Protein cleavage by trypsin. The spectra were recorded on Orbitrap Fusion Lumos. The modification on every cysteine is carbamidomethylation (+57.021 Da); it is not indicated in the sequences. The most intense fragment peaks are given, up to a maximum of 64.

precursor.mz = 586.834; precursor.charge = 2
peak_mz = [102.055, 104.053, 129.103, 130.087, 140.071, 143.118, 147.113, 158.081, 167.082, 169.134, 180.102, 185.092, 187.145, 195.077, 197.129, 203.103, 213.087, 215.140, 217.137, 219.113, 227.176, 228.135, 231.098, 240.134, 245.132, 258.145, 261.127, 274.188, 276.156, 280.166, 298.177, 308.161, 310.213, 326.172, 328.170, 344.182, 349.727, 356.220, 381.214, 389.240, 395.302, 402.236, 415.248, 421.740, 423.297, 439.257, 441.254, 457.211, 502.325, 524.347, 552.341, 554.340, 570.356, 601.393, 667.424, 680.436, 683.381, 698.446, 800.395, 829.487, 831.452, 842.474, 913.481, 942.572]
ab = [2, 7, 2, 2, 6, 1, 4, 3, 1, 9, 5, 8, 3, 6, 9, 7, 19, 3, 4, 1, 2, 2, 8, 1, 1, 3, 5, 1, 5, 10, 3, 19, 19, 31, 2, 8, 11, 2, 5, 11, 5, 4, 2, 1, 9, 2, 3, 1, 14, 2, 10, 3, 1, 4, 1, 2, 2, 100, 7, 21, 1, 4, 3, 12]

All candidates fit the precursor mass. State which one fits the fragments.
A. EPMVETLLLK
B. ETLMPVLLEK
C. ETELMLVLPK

The peptide is ETLMPVLLEK (B).

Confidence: 99%
Annotated peaks: 102.055 -> a1, 104.053 -> immonium M, 129.103 -> y1-H2O, 130.087 -> y1-NH3, 147.113 -> y1, 169.134 -> int PV-CO, 187.145 -> int TL-CO, 197.129 -> int PV, 203.103 -> a2, 213.087 -> b2-H2O, 215.140 -> int TL, 217.137 -> int LM-CO, 227.176 -> int LL, 231.098 -> b2, 245.132 -> int LM, 258.145 -> y2-H2O, 276.156 -> y2, 310.213 -> int PVL, 326.172 -> b3-H2O, 328.170 -> int MPV, 344.182 -> b3, 349.727 -> y6²⁺, 356.220 -> int LLE, 389.240 -> y3, 415.248 -> y7²⁺, 423.297 -> int PVLL, 441.254 -> int LMPV, 457.211 -> b4-H2O, 502.325 -> y4, 552.341 -> int PVLLE, 601.393 -> y5, 680.436 -> y6-H2O, 698.446 -> y6, 829.487 -> y7, 942.572 -> y8